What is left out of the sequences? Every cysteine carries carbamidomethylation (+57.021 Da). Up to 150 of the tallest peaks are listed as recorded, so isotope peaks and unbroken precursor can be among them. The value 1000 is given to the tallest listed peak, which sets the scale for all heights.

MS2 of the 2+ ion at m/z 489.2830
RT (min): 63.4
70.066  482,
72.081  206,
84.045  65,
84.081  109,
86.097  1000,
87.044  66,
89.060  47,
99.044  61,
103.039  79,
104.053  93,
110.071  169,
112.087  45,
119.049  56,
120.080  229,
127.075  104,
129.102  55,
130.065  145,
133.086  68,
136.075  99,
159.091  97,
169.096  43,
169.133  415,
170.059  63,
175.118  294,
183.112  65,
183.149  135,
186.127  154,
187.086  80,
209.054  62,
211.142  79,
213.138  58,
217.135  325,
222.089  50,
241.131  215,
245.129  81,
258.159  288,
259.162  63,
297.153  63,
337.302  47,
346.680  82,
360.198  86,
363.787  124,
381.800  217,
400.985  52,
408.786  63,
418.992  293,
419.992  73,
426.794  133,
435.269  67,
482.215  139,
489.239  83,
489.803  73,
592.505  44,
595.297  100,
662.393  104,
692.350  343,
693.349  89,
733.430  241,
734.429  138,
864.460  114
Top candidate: IMANLFLR
How sure: high, 99%
Modified residues: none | Molecular formula: C45H76N12O10S | Monoisotopic mass: 976.5528 Da | Mass error: -1.4 ppm | Backbone bonds with an ion: 4 of 7 | Organism: Nitrospira moscoviensis | Observed mass: 976.551 Da | Stretches of unproven order: I1-M2, N4-L5, F6-L7
Peak labels: imm. L/I at 86.097, imm. M at 104.053, imm. R-NH3 at 112.087, imm. F at 120.080, y1+ at 175.118, a2+ at 217.135, b2+ at 245.129, y3+ at 435.269, y5+ at 662.393, y6+ at 733.430, y6+ isotope at 734.429

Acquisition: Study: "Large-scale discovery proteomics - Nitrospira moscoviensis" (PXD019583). This one is from Nitrospira moscoviensis. Experimental condition: run type: fraction series; strain: M-1; genome: NZ_CP011801.1; material: cells; medium: NOB mineral salts medium with nitrite; setting: membrane bioreactor, steady state; extract: soluble protein fraction, high pH reversed-phase fractionated; fraction: high pH fraction 8. The protease here was trypsin. The mass spectrometer was Q Exactive.